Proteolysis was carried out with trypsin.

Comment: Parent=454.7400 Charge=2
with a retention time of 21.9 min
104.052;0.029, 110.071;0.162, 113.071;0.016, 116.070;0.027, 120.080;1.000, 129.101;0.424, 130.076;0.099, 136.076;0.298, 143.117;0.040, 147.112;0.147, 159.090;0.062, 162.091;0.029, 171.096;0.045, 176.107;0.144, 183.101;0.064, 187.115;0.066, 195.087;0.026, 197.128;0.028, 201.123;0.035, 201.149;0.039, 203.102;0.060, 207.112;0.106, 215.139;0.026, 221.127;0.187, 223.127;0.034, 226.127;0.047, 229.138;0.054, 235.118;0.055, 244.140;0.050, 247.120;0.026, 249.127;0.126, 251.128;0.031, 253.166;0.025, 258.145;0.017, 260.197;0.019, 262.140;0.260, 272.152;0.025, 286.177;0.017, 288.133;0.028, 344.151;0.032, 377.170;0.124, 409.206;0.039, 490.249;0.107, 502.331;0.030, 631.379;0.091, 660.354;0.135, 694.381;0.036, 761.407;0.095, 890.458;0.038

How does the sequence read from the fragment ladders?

The precursor has m/z 454.7400 and charge 2+, which gives a neutral mass of 907.465 Da.

y series | from C-terminus | start H2O + H+ (19.018):
y1 147.112: +128.094 = K
y2 262.140: +115.028 = D
y3 377.170: +115.030 = tentatively D
y4 490.249: +113.079 = L/I
y6 660.354: +170.105 = a gap that may be A + V, or G + L/I (this step gives no order)
y7 761.407: +101.053 = T
From the last y ion to the whole peptide (MH+): 147.07 = F

What the steps support is FT{170.105}L{115.030}DK; they leave the rest open. Each L may be isoleucine.

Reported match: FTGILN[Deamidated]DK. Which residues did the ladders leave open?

Gap 170.105 -> GI (170.106)
Gap 115.030 -> N[Deamidated] (115.027)
Whole peptide: calculated 907.465 Da, measured 907.465.

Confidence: 99%
Labelled peaks:
mz,ion
120.080,F immonium
129.101,y1-H2O
147.112,y1
221.127,a2
249.127,b2
262.140,y2
288.133,b3-H2O
377.170,y3
490.249,y4
660.354,y6
761.407,y7